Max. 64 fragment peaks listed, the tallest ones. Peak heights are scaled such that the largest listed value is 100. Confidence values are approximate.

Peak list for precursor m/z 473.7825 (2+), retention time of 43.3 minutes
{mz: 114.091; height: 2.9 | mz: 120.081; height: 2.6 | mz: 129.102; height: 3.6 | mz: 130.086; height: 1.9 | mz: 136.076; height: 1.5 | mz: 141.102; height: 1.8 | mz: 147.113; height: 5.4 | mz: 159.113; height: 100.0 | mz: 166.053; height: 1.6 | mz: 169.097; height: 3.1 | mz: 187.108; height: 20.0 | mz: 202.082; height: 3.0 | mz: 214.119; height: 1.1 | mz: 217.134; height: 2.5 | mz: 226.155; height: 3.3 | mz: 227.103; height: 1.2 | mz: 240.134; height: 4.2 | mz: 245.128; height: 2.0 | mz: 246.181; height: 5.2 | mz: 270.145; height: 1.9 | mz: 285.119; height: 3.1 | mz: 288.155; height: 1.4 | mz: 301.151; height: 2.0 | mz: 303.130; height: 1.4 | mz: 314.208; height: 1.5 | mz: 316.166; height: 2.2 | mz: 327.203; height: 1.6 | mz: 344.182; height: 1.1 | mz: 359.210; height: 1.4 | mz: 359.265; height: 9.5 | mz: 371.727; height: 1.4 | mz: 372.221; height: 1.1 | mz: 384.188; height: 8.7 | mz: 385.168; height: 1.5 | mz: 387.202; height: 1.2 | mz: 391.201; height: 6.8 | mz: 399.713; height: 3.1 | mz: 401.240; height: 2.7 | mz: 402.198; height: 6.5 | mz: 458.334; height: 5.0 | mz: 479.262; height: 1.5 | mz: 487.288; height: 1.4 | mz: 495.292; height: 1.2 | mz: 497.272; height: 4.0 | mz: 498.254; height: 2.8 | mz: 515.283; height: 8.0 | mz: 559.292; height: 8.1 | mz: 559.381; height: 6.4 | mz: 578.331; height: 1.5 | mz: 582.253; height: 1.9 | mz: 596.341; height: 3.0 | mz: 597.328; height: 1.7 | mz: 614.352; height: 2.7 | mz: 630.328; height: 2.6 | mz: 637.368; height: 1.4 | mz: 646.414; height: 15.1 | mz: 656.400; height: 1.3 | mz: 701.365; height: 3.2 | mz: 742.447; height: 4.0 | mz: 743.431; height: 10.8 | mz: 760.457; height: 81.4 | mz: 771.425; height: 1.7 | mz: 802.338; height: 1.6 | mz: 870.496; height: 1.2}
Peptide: SVNSTVLVK
Probability correct: 99%
Mods: none; Elemental formula: C41H75N11O14; Calculated mass: 945.5495 Da; Species: Homo sapiens
Peak labels:
129.102	y1-H2O
130.086	y1-NH3
147.113	y1
159.113	a2
169.097	b2-H2O
187.108	b2
202.082	internal NS
214.119	internal VN
246.181	y2
270.145	internal STV-H2O
285.119	internal NST-H2O
288.155	internal STV
301.151	b3
303.130	internal NST
314.208	internal TVL
359.265	y3
371.727	y7-H2O^2+
372.221	y7-NH3^2+
401.240	internal STVL
402.198	internal VNST
458.334	y4
559.381	y5
646.414	y6
742.447	y7-H2O
743.431	y7-NH3
760.457	y7

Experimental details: Taxonomy: Homo sapiens. The sample: extract: HLA-I bound peptides (immunoprecipitation). Take into account that no protease digestion was applied to these peptides. Acquisition: HCD on Orbitrap Fusion Lumos.